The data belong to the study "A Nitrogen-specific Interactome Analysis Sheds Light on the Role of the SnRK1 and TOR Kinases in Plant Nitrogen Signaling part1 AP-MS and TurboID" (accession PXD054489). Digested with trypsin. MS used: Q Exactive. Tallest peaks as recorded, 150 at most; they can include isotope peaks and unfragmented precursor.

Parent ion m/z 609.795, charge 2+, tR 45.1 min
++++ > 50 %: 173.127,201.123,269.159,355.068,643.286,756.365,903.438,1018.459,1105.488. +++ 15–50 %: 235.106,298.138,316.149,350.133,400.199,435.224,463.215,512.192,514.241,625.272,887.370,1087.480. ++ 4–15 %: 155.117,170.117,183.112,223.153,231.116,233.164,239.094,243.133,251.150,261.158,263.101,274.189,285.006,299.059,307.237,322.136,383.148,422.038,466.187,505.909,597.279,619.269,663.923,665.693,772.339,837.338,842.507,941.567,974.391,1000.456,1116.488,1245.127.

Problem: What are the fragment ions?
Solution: [(269.159, "y_2"), (400.199, "y_3"), (514.241, "y_4"), (643.286, "y_5"), (756.365, "y_6"), (903.438, "y_7"), (1018.459, "y_8"), (1105.488, "y_9"), (201.123, "b_2"), (316.149, "b_3"), (463.215, "b_4"), (1087.480, "b_9"), (251.150, "y_2-H2O"), (625.272, "y_5-H2O"), (1000.456, "y_8-H2O"), (183.112, "b_2-H2O"), (298.138, "b_3-H2O"), (173.127, "a_2"), (435.224, "a_4"), (233.164, "FL-CO internal"), (235.106, "DF-CO internal"), (243.133, "LE internal"), (261.158, "FL internal"), (263.101, "DF internal"), (350.133, "SDF internal"), (383.148, "NMH internal"), (512.192, "ENMH internal")]

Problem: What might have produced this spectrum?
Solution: LSDFLENMHI - almost certain

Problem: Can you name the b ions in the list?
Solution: b2, b3, b4 and b9.

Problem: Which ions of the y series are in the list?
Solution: y2, y3, y4, y5, y6, y7, y8 and y9.